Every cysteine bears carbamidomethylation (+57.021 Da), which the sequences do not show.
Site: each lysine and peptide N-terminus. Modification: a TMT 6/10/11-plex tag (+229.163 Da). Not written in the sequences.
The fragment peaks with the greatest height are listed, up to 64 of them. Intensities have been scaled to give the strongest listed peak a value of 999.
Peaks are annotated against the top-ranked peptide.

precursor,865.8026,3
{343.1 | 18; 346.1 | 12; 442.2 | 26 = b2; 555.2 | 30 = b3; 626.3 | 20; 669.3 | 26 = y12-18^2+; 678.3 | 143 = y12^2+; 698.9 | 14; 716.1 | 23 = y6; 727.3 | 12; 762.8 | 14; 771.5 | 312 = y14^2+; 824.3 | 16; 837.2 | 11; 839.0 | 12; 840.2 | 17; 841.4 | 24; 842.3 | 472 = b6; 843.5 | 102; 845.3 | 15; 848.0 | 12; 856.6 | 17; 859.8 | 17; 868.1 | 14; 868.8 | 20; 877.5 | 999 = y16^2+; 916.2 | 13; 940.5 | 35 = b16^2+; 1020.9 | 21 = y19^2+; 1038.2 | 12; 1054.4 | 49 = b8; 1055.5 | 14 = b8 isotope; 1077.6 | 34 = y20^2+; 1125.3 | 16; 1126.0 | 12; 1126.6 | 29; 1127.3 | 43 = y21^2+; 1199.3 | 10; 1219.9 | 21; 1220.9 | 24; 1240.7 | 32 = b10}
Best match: IVLATDPDADRLAVAELQENGR (99%)
Modifications: only the fixed ones | Formula: C108[13C]4H188N31[15N]O38 | Calculated mass: 2594.3867 Da | Matched intensity: 82% | Cleavages seen: 7 of 21 | Organism: Mus musculus

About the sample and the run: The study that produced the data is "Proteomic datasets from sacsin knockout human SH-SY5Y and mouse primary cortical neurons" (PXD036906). Sampled organism(s): Mus musculus. Lysates acetone precipitated, reduced, alkylated, trypsin digested, TMT labelled and mixed, high pH reversed-phase fractionated into 24 concatenated fractions; nanoLC C18 on Orbitrap Fusion Lumos in SPS-MS3 mode. The proteins were cleaved with trypsin. Fragmented using CID. MS2 resolution: low (0.5 m/z tolerance).